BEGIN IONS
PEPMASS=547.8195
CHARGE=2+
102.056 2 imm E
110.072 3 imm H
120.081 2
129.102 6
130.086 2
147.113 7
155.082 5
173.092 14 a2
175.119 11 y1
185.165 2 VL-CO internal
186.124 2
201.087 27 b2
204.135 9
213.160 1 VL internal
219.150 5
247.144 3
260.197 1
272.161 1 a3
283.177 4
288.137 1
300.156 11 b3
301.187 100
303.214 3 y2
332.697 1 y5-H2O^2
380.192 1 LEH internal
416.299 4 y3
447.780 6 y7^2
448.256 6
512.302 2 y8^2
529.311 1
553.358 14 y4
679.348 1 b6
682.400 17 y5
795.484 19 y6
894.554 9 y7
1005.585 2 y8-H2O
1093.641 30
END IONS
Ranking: {"AEVLEHIKR": "confident"}
Mods: none; Elemental formula: C48H83N15O14; Monoisotopic mass: 1093.6244 Da; Intensity explained: 45%; Source protein: GTP cyclohydrolase 1 (folE, P19465); Position in protein: 180-188; Residues the ladder does not order: none

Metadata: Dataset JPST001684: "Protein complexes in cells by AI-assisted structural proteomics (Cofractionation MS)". The sample originates from Bacillus subtilis subsp. subtilis str. 168. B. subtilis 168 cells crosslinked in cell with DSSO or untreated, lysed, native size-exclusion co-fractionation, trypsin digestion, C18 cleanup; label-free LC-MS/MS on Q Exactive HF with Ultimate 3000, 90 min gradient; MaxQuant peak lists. Sample details: strain: 168. Protease used: trypsin.